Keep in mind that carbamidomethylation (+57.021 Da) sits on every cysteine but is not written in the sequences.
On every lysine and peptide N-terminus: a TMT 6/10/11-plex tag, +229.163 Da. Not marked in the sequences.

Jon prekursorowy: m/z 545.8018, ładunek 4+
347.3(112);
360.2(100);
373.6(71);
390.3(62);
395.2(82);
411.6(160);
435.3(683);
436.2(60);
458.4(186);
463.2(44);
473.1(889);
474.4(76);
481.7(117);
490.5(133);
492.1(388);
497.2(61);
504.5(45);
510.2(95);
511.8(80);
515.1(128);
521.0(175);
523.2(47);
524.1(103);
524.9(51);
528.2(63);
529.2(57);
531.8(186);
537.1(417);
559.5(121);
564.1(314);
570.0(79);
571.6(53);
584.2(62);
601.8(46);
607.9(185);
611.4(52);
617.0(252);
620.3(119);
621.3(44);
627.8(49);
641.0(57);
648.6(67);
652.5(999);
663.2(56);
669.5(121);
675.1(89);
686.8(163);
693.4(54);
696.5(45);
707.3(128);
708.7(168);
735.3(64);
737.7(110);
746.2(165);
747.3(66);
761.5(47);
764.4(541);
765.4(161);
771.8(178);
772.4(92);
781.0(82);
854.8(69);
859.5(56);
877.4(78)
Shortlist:
1. HVGVAPADAANALGSFINAR - near certain, 99%
Elemental formula: C93[13C]4H155N28[15N]O28; Share of listed intensity explained: 44%; Cleavages seen: 10 of 19; Protein's organism: Escherichia coli; Order taken from the database: H1-G3, V4-A5, P6-A10, N18-R20
Labelled peaks: 347.3: b5 2+, 360.2: y3, 473.1: y4, 523.2: b3, 531.8: y10 2+, 607.9: b11-H2O 2+, 617.0: b11 2+, 620.3: y5, 621.3: y5 M+1, 652.5: b12 2+, 693.4: b5, 707.3: y6, 708.7: b13 2+, 737.7: b14 2+, 764.4: y7, 765.4: y7 M+1, 781.0: b15 2+, 877.4: y8

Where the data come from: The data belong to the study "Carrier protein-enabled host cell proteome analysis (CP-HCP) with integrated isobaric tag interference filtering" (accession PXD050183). The specimen is from Escherichia coli. Recorded for this sample: strain: DH5-alpha; material: cell lysate digest; medium: LB broth. Proteins were proteolysed with trypsin. Mass spectrometer: Orbitrap Fusion. Fragmentation method: CID. Fragments were measured at unit resolution, so match them within 0.5 m/z.